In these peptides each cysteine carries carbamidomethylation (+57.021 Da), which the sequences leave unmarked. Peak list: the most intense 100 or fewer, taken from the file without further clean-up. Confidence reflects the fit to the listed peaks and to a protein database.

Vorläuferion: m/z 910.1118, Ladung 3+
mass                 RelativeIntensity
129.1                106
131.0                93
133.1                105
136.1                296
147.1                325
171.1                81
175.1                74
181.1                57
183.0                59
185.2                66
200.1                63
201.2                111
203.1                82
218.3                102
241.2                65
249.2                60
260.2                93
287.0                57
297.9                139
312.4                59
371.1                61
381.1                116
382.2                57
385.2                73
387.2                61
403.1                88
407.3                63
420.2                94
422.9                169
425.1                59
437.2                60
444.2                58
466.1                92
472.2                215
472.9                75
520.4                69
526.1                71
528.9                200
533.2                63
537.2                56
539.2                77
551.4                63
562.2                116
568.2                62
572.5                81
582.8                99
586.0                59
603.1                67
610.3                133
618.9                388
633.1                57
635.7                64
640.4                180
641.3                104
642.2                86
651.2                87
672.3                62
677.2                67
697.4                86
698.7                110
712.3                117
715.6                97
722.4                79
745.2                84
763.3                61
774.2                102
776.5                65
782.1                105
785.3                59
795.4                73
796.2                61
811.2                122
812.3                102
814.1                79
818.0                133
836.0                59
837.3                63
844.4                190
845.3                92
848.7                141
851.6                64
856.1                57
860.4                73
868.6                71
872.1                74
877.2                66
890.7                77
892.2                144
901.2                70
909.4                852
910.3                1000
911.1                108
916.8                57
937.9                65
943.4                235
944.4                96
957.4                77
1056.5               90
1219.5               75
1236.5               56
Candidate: GPAGPGPGPGVVLYLCPEAQCGQTFAK
Posterior probability: 0.99
Modified residues: only the fixed ones
Molecular formula: C121H186N32O36S2
Monoisotopic mass: 2727.3149 Da
Precursor mass error: -0.5 ppm
Share of listed intensity explained: 27%
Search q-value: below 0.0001
Protein: Zinc finger X-linked protein ZXDB (Zxdb, A2CE44)
Organism: Mus musculus
Observed mass: 2727.314 Da
Stretches of unproven order: G1-G6, P7-G10, V12-L13, L15-C16, E18-Q20, T24-A26
Peak labels:
129.1 y1-18
136.1 imm. Y
147.1 y1
200.1 y2-18
297.9 y5(2+)
422.9 b11(2+)
437.2 b6
466.1 y4
528.9 b13(2+)
610.3 b14(2+)
618.9 y11(2+)
651.2 y6
745.2 b10
795.4 b17(2+)
811.2 y7
844.4 b11
845.3 b11 iso1
943.4 b12 or y16(2+)
1056.5 b13
1236.5 y11

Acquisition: The sample derives from Mus musculus. Experimental condition: material: foetal testis; time: embryonic day 16.5; genotype: Spocd1 HA-tagged (Spocd1HA/+); treatment: benzonase; extract: anti-HA immunoprecipitation. Proteolysis was carried out with trypsin. Spectra were recorded on Orbitrap Fusion Lumos using HCD fragmentation. Fragment m/z values are accurate only to about 0.5.